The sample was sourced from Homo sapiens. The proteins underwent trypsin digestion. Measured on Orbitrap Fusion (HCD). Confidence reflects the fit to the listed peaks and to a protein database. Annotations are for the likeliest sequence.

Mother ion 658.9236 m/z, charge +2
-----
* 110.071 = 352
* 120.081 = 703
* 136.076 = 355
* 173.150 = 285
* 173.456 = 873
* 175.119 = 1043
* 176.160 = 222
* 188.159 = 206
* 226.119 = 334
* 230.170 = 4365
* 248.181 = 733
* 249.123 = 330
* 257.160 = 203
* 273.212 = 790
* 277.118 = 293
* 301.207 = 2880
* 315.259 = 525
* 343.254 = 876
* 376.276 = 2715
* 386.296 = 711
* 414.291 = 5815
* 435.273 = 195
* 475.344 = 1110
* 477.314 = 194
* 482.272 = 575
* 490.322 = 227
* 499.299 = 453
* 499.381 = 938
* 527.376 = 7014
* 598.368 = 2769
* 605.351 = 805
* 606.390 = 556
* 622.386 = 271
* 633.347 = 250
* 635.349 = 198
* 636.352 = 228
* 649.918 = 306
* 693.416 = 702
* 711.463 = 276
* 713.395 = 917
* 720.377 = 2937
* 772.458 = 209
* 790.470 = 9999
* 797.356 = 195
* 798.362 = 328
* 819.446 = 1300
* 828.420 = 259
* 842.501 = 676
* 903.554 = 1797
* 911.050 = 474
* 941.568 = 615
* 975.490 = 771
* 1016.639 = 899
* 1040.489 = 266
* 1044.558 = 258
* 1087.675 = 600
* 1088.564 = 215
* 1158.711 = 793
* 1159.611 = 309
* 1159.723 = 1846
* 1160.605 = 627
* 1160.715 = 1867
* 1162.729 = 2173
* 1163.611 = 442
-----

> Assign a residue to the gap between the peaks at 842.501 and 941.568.
The gap amounts to 99.067; the matching residue is valine (V) at residue mass 99.068.

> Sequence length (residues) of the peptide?
The peptide is 8 residues long.

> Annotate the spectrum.
376.276: y1; 475.344: y2; 606.390: y3; 693.416: y4; 790.470: y5; 903.554: y6; 1016.639: y7; 301.207: b1; 414.291: b2; 527.376: b3; 711.463: b5; 842.501: b6; 941.568: b7; 772.458: y5-H2O; 273.212: a1; 386.296: a2; 499.381: a3; 649.918: precursor-H2O^2; 230.170: tag ion

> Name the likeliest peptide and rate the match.
(+229.16)-ALLPSMVK(+229.16) (prob. 0.99)
Probable second peptide in the scan: (+229.16)-LFDDVPQVR (2+), giving 175.119: y1; 490.322: b2; 499.299: y4; 598.368: y5; 605.351: b3; 713.395: y6; 720.377: b4; 819.446: b5; 828.420: y7; 975.490: y8; 1044.558: b7